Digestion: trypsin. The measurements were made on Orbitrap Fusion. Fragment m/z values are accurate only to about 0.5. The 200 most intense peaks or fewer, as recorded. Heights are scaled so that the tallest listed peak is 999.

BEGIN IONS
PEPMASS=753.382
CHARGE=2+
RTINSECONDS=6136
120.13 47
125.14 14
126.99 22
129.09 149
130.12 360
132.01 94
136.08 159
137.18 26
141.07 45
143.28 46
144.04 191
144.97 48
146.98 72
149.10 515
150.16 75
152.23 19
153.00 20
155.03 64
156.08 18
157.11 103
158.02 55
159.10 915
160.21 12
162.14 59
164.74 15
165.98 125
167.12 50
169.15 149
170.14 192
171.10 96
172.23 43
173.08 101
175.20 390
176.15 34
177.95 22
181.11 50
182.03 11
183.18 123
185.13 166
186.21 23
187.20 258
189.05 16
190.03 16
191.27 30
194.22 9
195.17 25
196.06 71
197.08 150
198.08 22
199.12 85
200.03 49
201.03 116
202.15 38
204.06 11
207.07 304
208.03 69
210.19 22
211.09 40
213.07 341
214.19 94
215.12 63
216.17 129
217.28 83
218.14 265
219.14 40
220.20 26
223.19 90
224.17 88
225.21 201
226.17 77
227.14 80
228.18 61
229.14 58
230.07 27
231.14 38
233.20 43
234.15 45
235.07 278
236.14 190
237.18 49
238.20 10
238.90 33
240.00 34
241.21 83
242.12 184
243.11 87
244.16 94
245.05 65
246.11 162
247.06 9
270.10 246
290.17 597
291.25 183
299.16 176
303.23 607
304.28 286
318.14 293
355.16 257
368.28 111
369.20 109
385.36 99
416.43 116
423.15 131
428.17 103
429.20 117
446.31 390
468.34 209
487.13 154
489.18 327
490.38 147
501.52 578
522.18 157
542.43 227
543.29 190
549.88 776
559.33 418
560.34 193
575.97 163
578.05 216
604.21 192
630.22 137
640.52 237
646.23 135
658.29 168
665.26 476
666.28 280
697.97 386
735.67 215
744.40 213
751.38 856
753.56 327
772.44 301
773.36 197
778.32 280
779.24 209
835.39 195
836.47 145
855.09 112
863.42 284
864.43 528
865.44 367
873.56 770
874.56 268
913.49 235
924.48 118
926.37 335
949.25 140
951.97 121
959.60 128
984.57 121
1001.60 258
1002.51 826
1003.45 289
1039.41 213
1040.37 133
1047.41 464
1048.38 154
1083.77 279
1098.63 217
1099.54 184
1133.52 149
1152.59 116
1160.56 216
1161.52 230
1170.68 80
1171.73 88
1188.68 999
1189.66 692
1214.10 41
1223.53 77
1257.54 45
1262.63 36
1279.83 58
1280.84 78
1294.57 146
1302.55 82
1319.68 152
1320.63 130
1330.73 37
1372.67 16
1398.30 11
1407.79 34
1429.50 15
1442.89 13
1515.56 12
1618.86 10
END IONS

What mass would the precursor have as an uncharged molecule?
A neutral mass of 1504.749 Da follows from (m/z − 1.00728) × 2.

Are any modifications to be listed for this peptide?
No.

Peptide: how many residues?
Residues: 12.

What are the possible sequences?
WMWETNVLGTLR
Estimated confidence: 0.99

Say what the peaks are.
175.20 = y1 | 446.31 = y4 | 559.33 = y5 | 772.44 = y7 | 873.56 = y8 | 1002.51 = y9 | 1188.68 = y10 | 1319.68 = y11 | 318.14 = b2 | 157.11 = y1-H2O | 984.57 = y9-H2O | 1170.68 = y10-H2O | 290.17 = a2 | 744.40 = precursor-H2O²⁺ | 560.34 = y5 iso1 | 874.56 = y8 iso1 | 1003.45 = y9 iso1 | 1189.66 = y10 iso1 | 1320.63 = y11 iso1

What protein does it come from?
Short-chain dehydrogenase/reductase SDR (MSMEI_0908, I7FEW0), residues 103 to 114.

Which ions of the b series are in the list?
b2.